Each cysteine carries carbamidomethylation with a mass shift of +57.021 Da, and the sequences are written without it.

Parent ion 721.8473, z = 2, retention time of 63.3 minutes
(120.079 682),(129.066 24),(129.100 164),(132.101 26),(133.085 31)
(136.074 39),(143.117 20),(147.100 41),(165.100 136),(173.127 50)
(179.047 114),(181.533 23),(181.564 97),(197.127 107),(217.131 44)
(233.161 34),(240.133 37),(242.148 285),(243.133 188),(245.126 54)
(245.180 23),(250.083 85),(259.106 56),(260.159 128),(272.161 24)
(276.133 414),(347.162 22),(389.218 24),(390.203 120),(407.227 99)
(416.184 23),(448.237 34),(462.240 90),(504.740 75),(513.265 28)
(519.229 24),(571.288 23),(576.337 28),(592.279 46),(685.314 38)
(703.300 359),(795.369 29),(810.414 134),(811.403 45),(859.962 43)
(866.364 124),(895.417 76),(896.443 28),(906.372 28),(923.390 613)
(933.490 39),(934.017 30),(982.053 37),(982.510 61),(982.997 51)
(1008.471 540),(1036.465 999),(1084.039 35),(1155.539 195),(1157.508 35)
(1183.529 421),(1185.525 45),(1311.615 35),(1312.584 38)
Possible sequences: {"AGDRSTDYGIFQI": "99%"}
Mods: none
Mass error: -2.6 ppm
Organism: Homo sapiens
Identified fragments: 132.101: y1 +I | 260.159: y2 +Q | 407.227: y3 +F | 129.066: b2 +AG | 703.300: b7 | 866.364: b8 +Y | 923.390: b9 +G | 1036.465: b10 +I | 1183.529: b11 +F | 592.279: b11²⁺ | 1311.615: b12 +Q | 242.148: y2-H2O | 243.133: y2-NH3 | 389.218: y3-H2O | 390.203: y3-NH3 | 906.372: b9-NH3 | 1008.471: a10 | 1155.539: a11 | 276.133: internal FQ | 120.079: Imm-F | 136.074: Imm-Y

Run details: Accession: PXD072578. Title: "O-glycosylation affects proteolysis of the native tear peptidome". The sample is from Homo sapiens. Experimental condition: material: tear fluid; extract: endogenous peptides (10 kDa filtrate). Digestion enzyme: none used. Acquisition: HCD on Orbitrap Eclipse.